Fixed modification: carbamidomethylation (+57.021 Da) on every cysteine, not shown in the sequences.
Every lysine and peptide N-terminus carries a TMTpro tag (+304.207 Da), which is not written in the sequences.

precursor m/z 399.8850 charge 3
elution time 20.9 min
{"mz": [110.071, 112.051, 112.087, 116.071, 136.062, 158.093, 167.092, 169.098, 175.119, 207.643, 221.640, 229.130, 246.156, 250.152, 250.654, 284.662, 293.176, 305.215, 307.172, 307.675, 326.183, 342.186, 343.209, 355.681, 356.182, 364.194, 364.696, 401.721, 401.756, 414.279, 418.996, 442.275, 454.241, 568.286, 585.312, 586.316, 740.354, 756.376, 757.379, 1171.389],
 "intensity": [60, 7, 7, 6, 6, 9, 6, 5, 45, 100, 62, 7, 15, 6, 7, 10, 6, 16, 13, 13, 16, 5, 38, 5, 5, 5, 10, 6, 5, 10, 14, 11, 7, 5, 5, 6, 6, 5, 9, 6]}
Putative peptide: HGNNQPAR
Probability correct: 0.99
Runners-up: none in contention
Mods: only the fixed ones | Formula: C43[13C]7H81N17[15N]2O15 | Bond coverage: 7 of 7 | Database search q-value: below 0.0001 | Species: Homo sapiens | Measured neutral mass: 1196.633 Da | Stretches of unproven order: none
Annotated peaks:
m/z 221.640: b1^2
m/z 110.071: imm H
m/z 175.119: y1
m/z 343.209: y3
m/z 305.215: whole tag
m/z 326.183: y3-NH3
m/z 246.156: y2
m/z 307.172: b3^2
m/z 442.275: b1
m/z 414.279: a1
m/z 158.093: y1-NH3
m/z 454.241: y4-NH3
m/z 229.130: y2-NH3
m/z 112.087: imm R-NH3
m/z 250.152: b2^2
m/z 585.312: y5
m/z 169.098: internal PA
m/z 364.194: b4^2
m/z 756.376: y7
m/z 355.681: b4-NH3^2
m/z 568.286: y5-NH3

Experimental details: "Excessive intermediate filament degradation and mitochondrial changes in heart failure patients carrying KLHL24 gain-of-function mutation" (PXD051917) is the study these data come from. The analysed material came from Homo sapiens. Protease for the digest: trypsin. Which instrument and fragmentation? Orbitrap Exploris 480 and HCD.